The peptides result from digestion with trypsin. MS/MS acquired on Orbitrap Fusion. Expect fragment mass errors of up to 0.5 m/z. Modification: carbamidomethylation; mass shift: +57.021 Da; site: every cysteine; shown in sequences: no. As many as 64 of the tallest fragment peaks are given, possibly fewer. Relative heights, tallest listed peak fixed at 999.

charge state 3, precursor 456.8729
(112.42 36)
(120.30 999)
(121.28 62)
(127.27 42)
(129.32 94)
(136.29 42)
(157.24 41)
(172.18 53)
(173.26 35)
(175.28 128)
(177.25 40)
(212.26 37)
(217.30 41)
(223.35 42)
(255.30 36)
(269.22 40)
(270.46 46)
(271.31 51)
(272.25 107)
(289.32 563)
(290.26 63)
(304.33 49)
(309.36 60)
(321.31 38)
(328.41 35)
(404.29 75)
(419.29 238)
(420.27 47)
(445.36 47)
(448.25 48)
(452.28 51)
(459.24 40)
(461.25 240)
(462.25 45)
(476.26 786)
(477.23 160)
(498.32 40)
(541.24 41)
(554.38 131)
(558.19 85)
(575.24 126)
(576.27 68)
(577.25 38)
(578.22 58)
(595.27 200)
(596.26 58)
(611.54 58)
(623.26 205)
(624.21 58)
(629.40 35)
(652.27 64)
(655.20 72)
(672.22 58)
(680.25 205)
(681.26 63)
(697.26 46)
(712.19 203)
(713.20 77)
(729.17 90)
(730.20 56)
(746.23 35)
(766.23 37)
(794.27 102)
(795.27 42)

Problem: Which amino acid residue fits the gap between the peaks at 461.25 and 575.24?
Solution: Here the gap is 113.99, a match for asparagine (N) with its residue mass of 114.04.

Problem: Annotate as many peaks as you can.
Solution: 120.30 immonium F; 129.32 a1; 175.28 y1; 272.25 y2-17; 289.32 y2; 304.33 b2; 404.29 y3; 419.29 b3; 420.27 b3 isotope; 461.25 y4; 462.25 y4 isotope; 476.26 b4; 477.23 b4 isotope; 558.19 y5-17; 575.24 y5; 595.27 a5; 623.26 b5; 624.21 b5 isotope; 680.25 b6; 681.26 b6 isotope; 746.23 y7; 794.27 b7; 795.27 b7 isotope

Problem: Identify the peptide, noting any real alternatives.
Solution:
- RFDGFGNNGDNR 0.99

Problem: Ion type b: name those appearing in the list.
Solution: b2, b3, b4, b5, b6 and b7.

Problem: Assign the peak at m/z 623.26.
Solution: m/z: 623.26 | Ion: b5 | Description: the first 5 residues (RFDGF), charge 1+

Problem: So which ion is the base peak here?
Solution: At m/z 120.30: immonium F, corresponding to the immonium ion of phenylalanine.